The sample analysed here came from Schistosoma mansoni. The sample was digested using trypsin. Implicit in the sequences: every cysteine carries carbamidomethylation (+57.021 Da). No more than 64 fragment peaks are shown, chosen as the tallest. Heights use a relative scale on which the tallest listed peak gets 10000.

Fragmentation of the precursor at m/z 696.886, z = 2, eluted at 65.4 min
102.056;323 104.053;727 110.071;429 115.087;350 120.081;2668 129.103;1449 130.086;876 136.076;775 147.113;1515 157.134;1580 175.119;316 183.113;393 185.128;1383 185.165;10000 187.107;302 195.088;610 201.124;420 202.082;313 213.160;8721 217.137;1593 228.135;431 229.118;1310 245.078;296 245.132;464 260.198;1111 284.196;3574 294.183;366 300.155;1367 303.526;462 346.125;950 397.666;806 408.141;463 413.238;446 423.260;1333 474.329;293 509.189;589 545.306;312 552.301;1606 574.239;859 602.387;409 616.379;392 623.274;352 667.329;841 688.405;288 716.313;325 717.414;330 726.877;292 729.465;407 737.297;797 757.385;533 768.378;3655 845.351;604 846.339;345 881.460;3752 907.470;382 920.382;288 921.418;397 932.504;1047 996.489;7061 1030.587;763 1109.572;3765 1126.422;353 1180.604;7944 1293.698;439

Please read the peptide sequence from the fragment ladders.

Converting the precursor at m/z 696.886 (2+) to neutral mass gives 1391.757 Da.

For the y series, read from the C-terminus and start from water plus a proton (19.018):
y1 147.113: +128.095 = K
y2 260.198: +113.085 = L/I
y3 423.260: +163.062 = Y
y4 552.301: +129.041 = E
y5 667.329: +115.028 = D
y6 768.378: +101.049 = T
y7 881.460: +113.082 = L/I
y8 996.489: +115.029 = D
y9 1109.572: +113.083 = L/I
y10 1180.604: +71.032 = A
y11 1293.698: +113.094 = L/I
The whole peptide (MH+) lies 99.07 above the last y ion, matching V

b ions: N-terminus first, starting mass one proton (1.007):
b2 213.160: +212.153 = tentatively L/I + V, order unknown
b3 284.196: +71.036 = A

Answer: the peptide is VLALDITDEYLK, with calculated mass 1391.755 Da. The mass differences alone cannot distinguish L from I.

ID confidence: 99%
Peak identities: 185.17 a2; 213.16 b2; 1180.60 y10; 996.49 y8; 1109.57 y9; 881.46 y7; 768.38 y6; 284.20 b3; 552.30 y4; 157.13 int LA-CO; 147.11 y1; 129.10 y1-H2O; 185.13 int LA; 300.16 int ALD; 423.26 y3; 229.12 int LD; 260.20 y2; 346.13 int TDE; 130.09 y1-NH3; 667.33 y5; 136.08 imm Y; 509.19 int TDEY; 408.14 int DEY; 413.24 int LALD; 1293.70 y11; 201.12 int LD-CO; 102.06 imm E; 245.08 int DE
Likely also present: MLVDDVGDVTITNDGATILK (3+), giving 245.13 b2; 474.33 y4; 602.39 y6; 717.41 y7; 932.50 y9